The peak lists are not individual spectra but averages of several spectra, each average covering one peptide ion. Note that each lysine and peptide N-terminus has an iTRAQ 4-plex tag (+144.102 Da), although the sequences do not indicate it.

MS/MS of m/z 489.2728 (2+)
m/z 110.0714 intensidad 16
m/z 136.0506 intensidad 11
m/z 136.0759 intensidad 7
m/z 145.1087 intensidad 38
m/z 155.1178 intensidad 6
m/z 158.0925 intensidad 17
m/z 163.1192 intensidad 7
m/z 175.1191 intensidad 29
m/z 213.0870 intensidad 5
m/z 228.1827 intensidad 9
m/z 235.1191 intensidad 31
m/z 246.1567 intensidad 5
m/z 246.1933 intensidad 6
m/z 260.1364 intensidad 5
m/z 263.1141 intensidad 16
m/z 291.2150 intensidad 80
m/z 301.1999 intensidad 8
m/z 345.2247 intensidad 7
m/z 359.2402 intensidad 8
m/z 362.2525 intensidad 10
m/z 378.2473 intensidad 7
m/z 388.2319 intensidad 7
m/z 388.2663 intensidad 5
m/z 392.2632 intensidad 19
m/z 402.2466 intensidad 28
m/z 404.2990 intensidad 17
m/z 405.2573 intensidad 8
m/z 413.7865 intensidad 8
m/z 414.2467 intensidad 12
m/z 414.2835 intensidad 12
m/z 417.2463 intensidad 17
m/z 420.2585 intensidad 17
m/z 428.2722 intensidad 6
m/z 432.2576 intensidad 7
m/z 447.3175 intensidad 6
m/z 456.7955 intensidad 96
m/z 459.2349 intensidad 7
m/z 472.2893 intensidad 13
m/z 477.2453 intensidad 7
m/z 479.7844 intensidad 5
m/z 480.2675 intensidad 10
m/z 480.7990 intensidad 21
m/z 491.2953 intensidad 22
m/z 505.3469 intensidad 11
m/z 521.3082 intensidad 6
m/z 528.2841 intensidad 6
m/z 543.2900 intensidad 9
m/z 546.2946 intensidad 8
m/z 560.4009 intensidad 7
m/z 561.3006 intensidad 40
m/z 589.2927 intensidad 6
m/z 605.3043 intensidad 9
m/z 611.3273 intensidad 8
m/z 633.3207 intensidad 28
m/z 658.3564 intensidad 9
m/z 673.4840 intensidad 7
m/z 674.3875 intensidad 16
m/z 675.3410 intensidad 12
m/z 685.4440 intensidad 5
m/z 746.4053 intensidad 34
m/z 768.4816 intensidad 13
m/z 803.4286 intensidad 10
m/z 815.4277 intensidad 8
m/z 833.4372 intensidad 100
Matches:
1. SLSEIER	confident
Modifications: only the fixed ones; Monoisotopic mass: 976.5311 Da; Intensity explained: 28%; Bond coverage: 6 of 6; Order taken from the database: none
Assignments: b4 at 561.3006, whole tag at 145.1087, y6 at 746.4053, y1 at 175.1191, y5 at 633.3207, y3 at 417.2463, y1-NH3 at 158.0925, b5 at 674.3875, b3-H2O at 414.2467, b6 at 803.4286, p-H2O(2+) at 480.2675, b4-H2O at 543.2900, y4 at 546.2946, b3 at 432.2576, b2 at 345.2247, y4-H2O at 528.2841

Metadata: Sampled organism(s): Plasmodium falciparum. Tandem mass spectra were obtained by HCD.